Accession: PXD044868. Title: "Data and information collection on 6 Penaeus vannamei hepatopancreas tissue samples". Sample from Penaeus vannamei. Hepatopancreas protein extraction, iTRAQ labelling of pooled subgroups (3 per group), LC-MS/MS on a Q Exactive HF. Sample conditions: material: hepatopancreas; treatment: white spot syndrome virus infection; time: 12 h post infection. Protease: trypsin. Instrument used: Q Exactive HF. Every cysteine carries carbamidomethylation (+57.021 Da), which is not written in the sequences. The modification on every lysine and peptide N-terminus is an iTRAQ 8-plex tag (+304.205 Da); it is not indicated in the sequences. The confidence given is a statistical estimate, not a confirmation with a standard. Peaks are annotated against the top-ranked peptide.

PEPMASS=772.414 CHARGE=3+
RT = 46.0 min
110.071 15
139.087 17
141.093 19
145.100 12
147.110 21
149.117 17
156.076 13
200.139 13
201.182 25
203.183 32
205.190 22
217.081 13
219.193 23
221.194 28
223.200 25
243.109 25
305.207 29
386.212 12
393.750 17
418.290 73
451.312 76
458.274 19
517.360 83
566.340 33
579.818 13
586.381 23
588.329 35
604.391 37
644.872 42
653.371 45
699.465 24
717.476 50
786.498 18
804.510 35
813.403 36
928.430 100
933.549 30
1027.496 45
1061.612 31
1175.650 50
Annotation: int. SE (217.08); int. QN (243.11); b1 (418.29); y1 (451.31); b2 (517.36); y2 (566.34); b3-H2O (586.38); b3 (604.39); y3 (653.37); b4-H2O (699.47); b4 (717.48); b5-H2O (786.50); b5 (804.51); y4 (813.40); y5 (928.43); b6 (933.55); y6 (1027.50); b7 (1061.61); b8 (1175.65)
ID: LVSLSEQNLVDCSDK (confident, 99%)
Cleavages seen: 14 of 14
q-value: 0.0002
Residues whose order the peaks leave open: none